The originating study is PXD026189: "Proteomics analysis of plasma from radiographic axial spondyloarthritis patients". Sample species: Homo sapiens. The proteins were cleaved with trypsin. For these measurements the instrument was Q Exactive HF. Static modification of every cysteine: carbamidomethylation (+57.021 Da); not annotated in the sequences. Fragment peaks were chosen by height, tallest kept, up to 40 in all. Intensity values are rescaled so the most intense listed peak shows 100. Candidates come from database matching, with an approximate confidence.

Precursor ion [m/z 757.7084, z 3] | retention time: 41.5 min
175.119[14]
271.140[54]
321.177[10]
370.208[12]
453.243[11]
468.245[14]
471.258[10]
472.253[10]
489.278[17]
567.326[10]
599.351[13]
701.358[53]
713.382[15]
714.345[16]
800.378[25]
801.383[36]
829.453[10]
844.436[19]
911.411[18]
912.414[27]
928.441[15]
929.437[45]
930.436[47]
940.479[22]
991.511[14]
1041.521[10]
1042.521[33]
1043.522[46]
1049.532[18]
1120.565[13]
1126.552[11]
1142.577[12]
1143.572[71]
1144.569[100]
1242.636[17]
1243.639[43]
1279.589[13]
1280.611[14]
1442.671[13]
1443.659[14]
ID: IRITDNMFCAGYKPDEGKR - 99%
Modifications: only the fixed ones
Formula: C97H155N29O30S2
Precursor mass error: +4.3 ppm
Bonds covered: 11 of 18
Source protein: Prothrombin (F2, P00734)
Residues: 542-560
Protein's organism: Homo sapiens
Measured neutral mass: 2270.103 Da
Annotation: 175.119 y1; 489.278 y4; 701.358 y6; 829.453 y7; 1049.532 y9; 1120.565 y10; 1280.611 y11; 714.345 y12 2+; 599.351 b5; 713.382 b6; 844.436 b7; 991.511 b8; 1279.589 b11; 1442.671 b12; 472.253 y4-NH3